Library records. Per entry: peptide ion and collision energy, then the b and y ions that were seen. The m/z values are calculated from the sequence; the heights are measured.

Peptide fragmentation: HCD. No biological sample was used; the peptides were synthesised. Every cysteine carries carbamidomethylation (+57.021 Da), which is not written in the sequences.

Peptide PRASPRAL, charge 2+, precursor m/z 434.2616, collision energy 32
[132.102,28] "y1"
[203.139,14] "y2"
[254.161,56] "b2"
[333.196,69] "b6 2+"
[368.714,26] "b7 2+"
[385.735,23] "y7 2+"
[412.230,30] "b4"
[456.293,15] "y4"
[543.325,17] "y5"
[614.362,100] "y6"

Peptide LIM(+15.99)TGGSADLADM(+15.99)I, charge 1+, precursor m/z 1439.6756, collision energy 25
[374.211,21] "b3"
[465.201,14] "y4"
[676.333,18] "b7"
[747.371,37] "b8"
[764.349,24] "y7"
[851.382,17] "y8"
[862.398,100] "b9"
[965.424,39] "y10"
[975.482,65] "b10"
[1066.472,54] "y11"
[1213.508,65] "y12"

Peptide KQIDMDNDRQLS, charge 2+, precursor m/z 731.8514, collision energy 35
[106.050,4] "y1"
[219.134,4] "y2"
[257.161,30] "b2"
[347.193,2] "y3"
[370.245,28] "b3"
[485.272,15] "b4"
[503.294,54] "y4"
[558.759,6] "b9 2+"
[616.312,4] "b5"
[618.321,7] "y5"
[622.788,11] "b10 2+"
[679.330,9] "b11 2+"
[731.339,11] "b6"
[732.363,100] "y6"
[845.382,4] "b7"
[847.390,26] "y7"
[960.409,11] "b8"
[978.431,63] "y8"
[1093.458,63] "y9"
[1116.510,2] "b9"
[1206.542,78] "y10"
[1334.600,19] "y11"

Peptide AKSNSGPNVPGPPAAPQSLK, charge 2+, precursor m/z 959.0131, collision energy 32
[147.113,2] "y1"
[200.139,1] "b2"
[260.197,1] "y2"
[347.229,5] "y3"
[401.214,1] "b4"
[488.246,2] "b5"
[545.268,3] "b6"
[572.340,38] "y5"
[643.377,9] "y6"
[714.414,1] "y7"
[756.363,5] "b8"
[811.467,5] "y8"
[855.432,32] "b9"
[859.447,1] "y18 2+"
[908.520,18] "y9"
[923.495,1] "y19 2+"
[952.485,2] "b10"
[965.541,7] "y10"
[1009.506,5] "b11"
[1062.594,100] "y11"
[1161.663,5] "y12"
[1274.649,4] "b14"
[1275.706,2] "y13"
[1345.686,12] "b15"
[1372.758,9] "y14"
[1429.780,5] "y15"
[1516.812,2] "y16"
[1570.797,1] "b17"
[1630.855,1] "y17"

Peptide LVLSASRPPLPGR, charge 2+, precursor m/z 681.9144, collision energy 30
[175.119,42] "y1"
[213.160,52] "b2"
[232.140,4] "y2"
[326.244,7] "b3"
[329.193,28] "y3"
[396.746,4] "y7 2+"
[413.276,6] "b4"
[519.296,8] "y10 2+"
[575.838,23] "y11 2+"
[636.383,100] "y6"
[727.446,59] "b7"
[1034.636,25] "b10"
[1188.710,31] "b12"